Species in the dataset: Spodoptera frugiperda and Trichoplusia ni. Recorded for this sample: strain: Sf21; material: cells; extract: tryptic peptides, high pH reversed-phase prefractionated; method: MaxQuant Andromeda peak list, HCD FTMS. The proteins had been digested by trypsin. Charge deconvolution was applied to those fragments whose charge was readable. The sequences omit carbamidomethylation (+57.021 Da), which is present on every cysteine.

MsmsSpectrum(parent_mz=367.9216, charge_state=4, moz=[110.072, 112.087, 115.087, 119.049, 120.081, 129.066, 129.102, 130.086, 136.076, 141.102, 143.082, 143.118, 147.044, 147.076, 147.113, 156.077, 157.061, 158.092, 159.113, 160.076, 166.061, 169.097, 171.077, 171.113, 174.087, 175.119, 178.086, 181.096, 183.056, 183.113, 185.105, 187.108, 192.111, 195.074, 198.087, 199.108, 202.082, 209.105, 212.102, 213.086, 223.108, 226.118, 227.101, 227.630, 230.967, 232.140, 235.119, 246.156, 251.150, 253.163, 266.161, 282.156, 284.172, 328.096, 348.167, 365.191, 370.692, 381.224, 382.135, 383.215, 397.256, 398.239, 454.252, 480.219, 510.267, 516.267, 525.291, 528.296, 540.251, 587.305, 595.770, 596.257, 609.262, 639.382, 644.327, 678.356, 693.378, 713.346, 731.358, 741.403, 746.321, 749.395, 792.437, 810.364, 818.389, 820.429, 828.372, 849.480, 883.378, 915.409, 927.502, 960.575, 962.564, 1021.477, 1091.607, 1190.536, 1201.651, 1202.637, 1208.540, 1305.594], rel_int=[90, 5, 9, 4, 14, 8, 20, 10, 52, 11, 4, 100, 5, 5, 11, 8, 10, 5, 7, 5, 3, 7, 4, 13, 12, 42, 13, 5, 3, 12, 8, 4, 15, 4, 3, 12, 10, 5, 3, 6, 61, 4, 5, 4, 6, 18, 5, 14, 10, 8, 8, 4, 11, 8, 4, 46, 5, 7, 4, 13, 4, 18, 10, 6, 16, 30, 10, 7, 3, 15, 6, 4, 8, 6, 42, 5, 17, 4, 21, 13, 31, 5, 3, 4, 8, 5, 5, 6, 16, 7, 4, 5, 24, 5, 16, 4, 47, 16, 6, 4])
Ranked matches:
1. VPEM[Oxidation]LHHEDW[Trp->Kynurenin]R	0.85
2. other	0.15
PTMs: oxidation on M4 and oxidation to kynurenine on W10 | Monoisotopic mass: 1467.6565 Da | Precursor mass error: +0.5 ppm | Matched intensity: 21% | Bond coverage: 6 of 10 | From protein: Importin-5 (LOC118262844, A0A2H1V8C6) | Residues the ladder does not order: V1-L5
Annotated peaks: y1+ (175.119) | y2+ (365.191) | y3+ (480.219) | y4+ (609.262) | y5+ (746.321) | y6+ (883.378) | y1-NH3+ (158.092) | y2-NH3+ (348.167) | y9-CH4SO+ (1208.540) | y10-CH4SO+ (1305.594) | imm. H (110.072) | imm. R-NH3 (112.087)